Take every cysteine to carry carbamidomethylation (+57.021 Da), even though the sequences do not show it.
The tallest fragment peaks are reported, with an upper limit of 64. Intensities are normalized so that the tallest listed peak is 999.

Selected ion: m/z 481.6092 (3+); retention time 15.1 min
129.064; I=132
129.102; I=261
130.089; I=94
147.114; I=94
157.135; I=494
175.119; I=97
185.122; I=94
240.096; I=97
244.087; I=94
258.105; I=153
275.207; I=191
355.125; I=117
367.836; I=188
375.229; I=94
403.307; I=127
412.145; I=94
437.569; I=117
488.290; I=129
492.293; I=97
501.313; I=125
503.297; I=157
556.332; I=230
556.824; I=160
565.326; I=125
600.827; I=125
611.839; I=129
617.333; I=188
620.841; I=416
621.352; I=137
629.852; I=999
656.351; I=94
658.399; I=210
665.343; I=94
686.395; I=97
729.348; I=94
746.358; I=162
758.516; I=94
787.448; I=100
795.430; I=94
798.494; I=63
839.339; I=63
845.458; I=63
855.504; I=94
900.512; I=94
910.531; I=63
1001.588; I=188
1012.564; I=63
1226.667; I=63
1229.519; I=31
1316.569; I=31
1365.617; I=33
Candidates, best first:
1) ALEQENELLKKK: very strong, 99%
Calculated monoisotopic mass: 1441.8140 Da
Bonds covered: 8 of 11
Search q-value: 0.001
Precursor neutral mass: 1441.806 Da
Assigned peaks: 129.10 y1-H2O; 147.11 y1; 157.14 a2; 275.21 y2; 403.31 y3; 492.29 y8-H2O²⁺; 501.31 y8²⁺; 556.33 y9-H2O²⁺; 556.82 y9-NH3²⁺; 565.33 y9²⁺; 620.84 y10-H2O²⁺; 621.35 y10-NH3²⁺; 629.85 y10²⁺; 686.40 y11²⁺; 758.52 y6; 1001.59 y8

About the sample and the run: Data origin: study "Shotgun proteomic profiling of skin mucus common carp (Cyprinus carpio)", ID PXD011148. The sample was obtained from Cyprinus carpio. The protease here was trypsin. The mass spectrometer was TripleTOF 5600.